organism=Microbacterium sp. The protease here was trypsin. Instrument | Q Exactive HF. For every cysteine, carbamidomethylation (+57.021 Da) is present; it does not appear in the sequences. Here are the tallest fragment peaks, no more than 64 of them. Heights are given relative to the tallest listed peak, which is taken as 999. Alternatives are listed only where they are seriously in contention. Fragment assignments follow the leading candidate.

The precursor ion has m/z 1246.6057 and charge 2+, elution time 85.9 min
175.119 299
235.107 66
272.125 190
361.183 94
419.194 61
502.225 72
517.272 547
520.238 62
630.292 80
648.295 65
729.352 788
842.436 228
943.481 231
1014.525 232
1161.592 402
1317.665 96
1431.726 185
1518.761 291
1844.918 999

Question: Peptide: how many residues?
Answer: A total of 24 residues.

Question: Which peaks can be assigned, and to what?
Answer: 175.12 [y1] | 361.18 [y3] | 517.27 [y5] | 729.35 [y7] | 842.44 [y8] | 943.48 [y9] | 1014.53 [y10] | 1161.59 [y11] | 1317.67 [y13] | 1431.73 [y14] | 1518.76 [y15] | 1844.92 [y18] | 272.13 [b3] | 419.19 [b4] | 520.24 [b5] | 648.30 [b6] | 502.23 [b5-H2O] | 630.29 [b6-H2O]

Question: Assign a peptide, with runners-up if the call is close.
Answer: GVDFTQPTQSNGVFATLPDGVADR
Estimated probability: 0.99

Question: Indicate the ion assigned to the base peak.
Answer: The signal at m/z 1844.918 is annotated y18: the last 18 residues (PTQSNGVFATLPDGVADR), charge 1+.

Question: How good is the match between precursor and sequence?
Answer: Theory gives m/z 1246.6062; the error is then -0.4 ppm.

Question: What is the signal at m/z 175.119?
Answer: Ion: y1. m/z: 175.119. Corresponds to the last residue (R), charge 1+.

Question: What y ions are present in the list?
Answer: y1, y3, y5, y7, y8, y9, y10, y11, y13, y14, y15 and y18.